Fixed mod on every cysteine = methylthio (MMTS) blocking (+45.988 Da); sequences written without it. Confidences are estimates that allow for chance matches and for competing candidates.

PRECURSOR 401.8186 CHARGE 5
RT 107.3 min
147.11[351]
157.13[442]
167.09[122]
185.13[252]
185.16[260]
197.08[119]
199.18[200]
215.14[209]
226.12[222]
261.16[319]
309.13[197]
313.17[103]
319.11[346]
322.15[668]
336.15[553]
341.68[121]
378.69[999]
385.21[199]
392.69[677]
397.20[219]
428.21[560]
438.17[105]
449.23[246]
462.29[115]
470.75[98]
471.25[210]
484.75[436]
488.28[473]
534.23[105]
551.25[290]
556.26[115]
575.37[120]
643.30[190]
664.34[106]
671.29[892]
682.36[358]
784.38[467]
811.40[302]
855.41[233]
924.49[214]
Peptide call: IDDRFHLAILEGHNINK - 99%
Modified residues: none | Molecular formula: C89H141N27O26 | Monoisotopic mass: 2004.0541 Da | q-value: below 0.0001 | Residues the ladder does not order: I1-H6, N14-I15
Labelled peaks:
mz,ion
147.11,y1
261.16,y2
309.13,internal GHN
313.17,y5 2+
341.68,y6 2+
392.69,b6 2+
397.20,y7-H2O 2+
438.17,internal EGHN
449.23,b7 2+
471.25,y4-NH3
484.75,b8 2+
488.28,y4
534.23,internal DDRF
556.26,internal DRFH
682.36,y6
784.38,b6
811.40,y7
924.49,y8

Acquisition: In terms of species, the sample is from Saccharomyces cerevisiae. Experimental condition: material: whole cell lysate, affinity pulldown eluate; medium: YPD; time: mid-exponential phase. Cleaved with trypsin. MS/MS acquired on Q Exactive.